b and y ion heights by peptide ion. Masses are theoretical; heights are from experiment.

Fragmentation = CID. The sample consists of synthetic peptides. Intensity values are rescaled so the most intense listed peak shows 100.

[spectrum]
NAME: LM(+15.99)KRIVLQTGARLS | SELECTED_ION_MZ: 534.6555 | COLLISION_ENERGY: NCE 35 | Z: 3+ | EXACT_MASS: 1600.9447
| Peak m/z | intensity [%] | Ion |
| --- | --- | --- |
| 188.121 | 1 | y3²⁺ |
| 195.114 | 1 | b3²⁺ |
| 219.134 | 3 | y2 |
| 252.150 | 1 | y5²⁺ |
| 261.127 | 4 | b2 |
| 273.165 | 1 | b4²⁺ |
| 302.674 | 6 | y6²⁺ |
| 329.707 | 4 | b5²⁺ |
| 366.704 | 3 | y7²⁺ |
| 375.235 | 4 | y3 |
| 379.241 | 14 | b6²⁺ |
| 389.222 | 6 | b3 |
| 423.246 | 6 | y8²⁺ |
| 435.783 | 37 | b7²⁺ |
| 446.272 | 16 | y4 |
| 503.294 | 68 | y5 |
| 545.323 | 3 | b4 |
| 550.336 | 10 | b9²⁺ |
| 578.847 | 5 | b10²⁺ |
| 604.341 | 100 | y6 |
| 607.372 | 15 | y11²⁺ |
| 614.366 | 9 | b11²⁺ |
| 658.407 | 7 | b5 |
| 671.420 | 73 | y12²⁺ |
| 692.416 | 3 | b12²⁺ |
| 732.400 | 36 | y7 |
| 744.938 | 6 | y13²⁺ |
| 757.475 | 13 | b6 |
| 845.484 | 12 | y8 |
| 870.559 | 13 | b7 |
| 944.552 | 1 | y9 |
| 998.618 | 3 | b8 |
| 1057.636 | 1 | y10 |
| 1099.666 | 1 | b9 |

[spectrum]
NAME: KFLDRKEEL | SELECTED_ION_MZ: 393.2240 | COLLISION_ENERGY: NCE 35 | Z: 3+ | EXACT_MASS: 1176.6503
| Peak m/z | intensity [%] | Ion |
| --- | --- | --- |
| 132.102 | 3 | y1 |
| 195.131 | 1 | b3²⁺ |
| 261.145 | 1 | y2 |
| 276.171 | 1 | b2 |
| 330.695 | 1 | b5²⁺ |
| 337.695 | 25 | y5²⁺ |
| 389.255 | 1 | b3 |
| 394.742 | 1 | b6²⁺ |
| 395.209 | 1 | y6²⁺ |
| 451.751 | 17 | y7²⁺ |
| 459.264 | 4 | b7²⁺ |
| 504.282 | 4 | b4 |
| 518.282 | 1 | y4 |
| 525.285 | 100 | y8²⁺ |
| 660.383 | 1 | b5 |
| 674.383 | 1 | y5 |
| 788.478 | 1 | b6 |
| 789.410 | 1 | y6 |
| 902.494 | 1 | y7 |

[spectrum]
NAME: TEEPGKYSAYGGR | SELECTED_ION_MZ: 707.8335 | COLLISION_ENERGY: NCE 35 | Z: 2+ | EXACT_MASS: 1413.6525
| Peak m/z | intensity [%] | Ion |
| --- | --- | --- |
| 231.098 | 5 | b2 |
| 232.140 | 1 | y2 |
| 289.162 | 3 | y3 |
| 360.140 | 5 | b3 |
| 387.182 | 1 | y7²⁺ |
| 403.190 | 1 | b7²⁺ |
| 451.230 | 3 | y8²⁺ |
| 452.225 | 6 | y4 |
| 457.193 | 1 | b4 |
| 479.741 | 3 | y9²⁺ |
| 482.225 | 1 | b9²⁺ |
| 514.214 | 1 | b5 |
| 523.262 | 6 | y5 |
| 528.267 | 100 | y10²⁺ |
| 563.756 | 1 | b10²⁺ |
| 592.788 | 26 | y11²⁺ |
| 610.294 | 27 | y6 |
| 620.778 | 1 | b12²⁺ |
| 642.309 | 2 | b6 |
| 657.310 | 3 | y12²⁺ |
| 773.358 | 44 | y7 |
| 805.373 | 4 | b7 |
| 892.405 | 1 | b8 |
| 901.453 | 4 | y8 |
| 958.474 | 8 | y9 |
| 963.442 | 1 | b9 |
| 1055.527 | 49 | y10 |
| 1126.505 | 1 | b10 |
| 1183.527 | 1 | b11 |
| 1184.569 | 4 | y11 |
| 1240.548 | 1 | b12 |

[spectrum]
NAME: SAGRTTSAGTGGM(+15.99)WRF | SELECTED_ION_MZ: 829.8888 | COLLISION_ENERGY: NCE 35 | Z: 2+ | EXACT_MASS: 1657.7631
| Peak m/z | intensity [%] | Ion |
| --- | --- | --- |
| 322.187 | 2 | y2 |
| 372.199 | 11 | b4 |
| 395.196 | 3 | b9²⁺ |
| 464.211 | 1 | y8²⁺ |
| 473.247 | 5 | b5 |
| 474.231 | 2 | b11²⁺ |
| 508.267 | 8 | y3 |
| 543.245 | 1 | y10²⁺ |
| 574.294 | 5 | b6 |
| 576.259 | 4 | b13²⁺ |
| 644.293 | 8 | y12²⁺ |
| 655.302 | 3 | y4 |
| 661.326 | 11 | b7 |
| 669.299 | 5 | b14²⁺ |
| 722.344 | 7 | y13²⁺ |
| 732.363 | 18 | b8 |
| 747.349 | 67 | b15²⁺ |
| 750.854 | 5 | y14²⁺ |
| 769.345 | 11 | y6 |
| 786.373 | 9 | y15²⁺ |
| 789.385 | 100 | b9 |
| 870.393 | 3 | y7 |
| 890.433 | 9 | b10 |
| 927.414 | 18 | y8 |
| 947.454 | 7 | b11 |
| 998.451 | 6 | y9 |
| 1004.476 | 9 | b12 |
| 1085.483 | 9 | y10 |
| 1151.511 | 10 | b13 |
| 1186.531 | 11 | y11 |
| 1287.579 | 13 | y12 |
| 1337.590 | 2 | b14 |

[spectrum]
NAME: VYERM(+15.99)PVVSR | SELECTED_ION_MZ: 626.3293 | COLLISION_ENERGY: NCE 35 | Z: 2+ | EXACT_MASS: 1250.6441
| Peak m/z | intensity [%] | Ion |
| --- | --- | --- |
| 175.119 | 4 | y1 |
| 262.151 | 34 | y2 |
| 263.139 | 19 | b2 |
| 348.163 | 5 | b5²⁺ |
| 361.219 | 14 | y3 |
| 392.182 | 19 | b3 |
| 430.742 | 79 | y7²⁺ |
| 446.223 | 91 | b7²⁺ |
| 495.263 | 34 | y8²⁺ |
| 495.758 | 34 | b8²⁺ |
| 539.273 | 13 | b9²⁺ |
| 548.283 | 79 | b4 |
| 557.341 | 100 | y5 |
| 576.795 | 48 | y9²⁺ |
| 695.318 | 43 | b5 |
| 704.376 | 28 | y6 |
| 792.371 | 33 | b6 |
| 860.477 | 5 | y7 |
| 891.439 | 25 | b7 |
| 989.520 | 6 | y8 |
| 990.508 | 51 | b8 |
| 1077.540 | 54 | b9 |